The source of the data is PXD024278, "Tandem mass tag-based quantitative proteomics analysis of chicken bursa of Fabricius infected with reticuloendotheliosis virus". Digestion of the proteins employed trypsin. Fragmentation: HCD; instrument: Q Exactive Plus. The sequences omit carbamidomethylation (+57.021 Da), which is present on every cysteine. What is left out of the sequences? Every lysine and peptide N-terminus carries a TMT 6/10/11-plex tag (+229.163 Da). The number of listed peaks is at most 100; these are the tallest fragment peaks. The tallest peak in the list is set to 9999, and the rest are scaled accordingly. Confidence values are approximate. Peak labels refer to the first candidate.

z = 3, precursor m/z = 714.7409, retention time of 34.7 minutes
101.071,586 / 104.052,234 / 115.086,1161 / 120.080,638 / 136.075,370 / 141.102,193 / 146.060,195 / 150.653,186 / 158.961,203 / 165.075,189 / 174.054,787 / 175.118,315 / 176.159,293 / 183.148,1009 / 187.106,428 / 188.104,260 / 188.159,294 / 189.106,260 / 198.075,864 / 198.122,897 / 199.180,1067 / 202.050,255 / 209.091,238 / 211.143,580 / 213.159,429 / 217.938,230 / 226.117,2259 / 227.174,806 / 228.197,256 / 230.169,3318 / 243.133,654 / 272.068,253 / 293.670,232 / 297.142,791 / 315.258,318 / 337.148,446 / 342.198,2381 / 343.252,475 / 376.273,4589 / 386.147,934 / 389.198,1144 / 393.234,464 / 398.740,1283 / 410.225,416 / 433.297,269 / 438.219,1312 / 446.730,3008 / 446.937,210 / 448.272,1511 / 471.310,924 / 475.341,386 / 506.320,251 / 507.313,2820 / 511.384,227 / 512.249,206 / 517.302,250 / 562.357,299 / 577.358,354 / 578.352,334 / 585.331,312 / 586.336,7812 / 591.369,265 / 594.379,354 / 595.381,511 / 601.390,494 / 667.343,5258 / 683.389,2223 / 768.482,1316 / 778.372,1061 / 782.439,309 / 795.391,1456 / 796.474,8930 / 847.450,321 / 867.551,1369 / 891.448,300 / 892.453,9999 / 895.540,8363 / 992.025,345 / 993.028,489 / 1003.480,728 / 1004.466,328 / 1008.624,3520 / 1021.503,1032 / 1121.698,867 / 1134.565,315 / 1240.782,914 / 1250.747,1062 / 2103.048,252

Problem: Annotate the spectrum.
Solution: 101.071 (Imm-Q), 104.052 (Imm-M), 183.148 (int PL-CO), 198.122 (int PQ-CO), 199.180 (int LL-CO), 211.143 (int PL), 213.159 (int LV), 226.117 (int PQ), 227.174 (int LL), 230.169 (whole tag), 243.133 (int LE), 315.258 (a1), 343.252 (b1), 376.273 (y1), 386.147 (int PQC), 438.219 (y5-NH3^2), 446.730 (y5^2), 471.310 (b2), 507.313 (y2), 586.336 (b3), 667.343 (y3), 683.389 (b4), 768.482 (a5), 778.372 (y4-NH3), 796.474 (b5), 892.453 (y5), 895.540 (b6), 1003.480 (y6-H2O), 1004.466 (y6-NH3), 1008.624 (b7), 1021.503 (y6), 1121.698 (b8), 1250.747 (b9)

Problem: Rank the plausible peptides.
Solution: LQDPLVLLEPQCMK - almost certain

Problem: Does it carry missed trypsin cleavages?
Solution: No missed sites.

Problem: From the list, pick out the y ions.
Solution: y1, y2, y3, y5 and y6.

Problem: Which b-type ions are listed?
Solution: b1, b2, b3, b4, b5, b6, b7, b8 and b9.

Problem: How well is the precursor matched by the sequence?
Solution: m/z (calc) = 714.7404; error = +0.7 ppm.